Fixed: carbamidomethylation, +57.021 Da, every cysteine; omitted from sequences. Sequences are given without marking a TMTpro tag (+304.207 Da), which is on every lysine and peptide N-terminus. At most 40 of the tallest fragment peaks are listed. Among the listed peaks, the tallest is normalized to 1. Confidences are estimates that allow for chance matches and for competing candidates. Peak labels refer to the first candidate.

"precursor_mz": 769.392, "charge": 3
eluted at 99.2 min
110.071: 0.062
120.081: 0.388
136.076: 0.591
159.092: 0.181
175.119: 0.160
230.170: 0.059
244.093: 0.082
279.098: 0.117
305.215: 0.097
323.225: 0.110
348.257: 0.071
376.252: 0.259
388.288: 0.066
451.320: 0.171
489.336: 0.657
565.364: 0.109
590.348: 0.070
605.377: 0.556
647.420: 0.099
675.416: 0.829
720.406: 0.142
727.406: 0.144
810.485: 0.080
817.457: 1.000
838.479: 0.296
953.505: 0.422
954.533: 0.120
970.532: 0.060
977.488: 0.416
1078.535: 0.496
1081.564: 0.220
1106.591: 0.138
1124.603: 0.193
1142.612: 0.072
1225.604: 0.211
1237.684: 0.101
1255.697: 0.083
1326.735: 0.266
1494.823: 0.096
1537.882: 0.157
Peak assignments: 175.119 y1+ +R; 605.377 y5+; 720.406 y6+ +D; 817.457 y7+ +P; 977.488 y8+ +C; 1078.535 y9+ +T; 1225.604 y10+ +F; 376.252 b1+ +A; 489.336 b2+ +I; 675.416 b3+ +W; 838.479 b4+ +Y; 953.505 b5+ +D; 1081.564 b6+ +Q; 348.257 a1+; 647.420 a3+; 810.485 a4+; 244.093 int. DQ; 279.098 int. YD; 120.081 F immonium; 136.076 Y immonium; 159.092 W immonium; 305.215 whole tag
Best hit: AIWYDQFTCPDGFLLR
Probability: 0.99
Other contenders: none in contention
Mods: only the fixed ones; Calculated mass: 2305.1526 Da; Matched intensity: 78%; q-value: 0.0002; Taxon: Rattus norvegicus

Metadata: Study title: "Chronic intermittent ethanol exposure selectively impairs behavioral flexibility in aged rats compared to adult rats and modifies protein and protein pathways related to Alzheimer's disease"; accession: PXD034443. Biological source: Rattus norvegicus. Sample conditions: material: hippocampus; time: young adult (8 weeks old at start); tmt mix: ethanol gavage and water gavage rats; fraction: 10. The digest was prepared with trypsin. Data acquired on Q Exactive HF.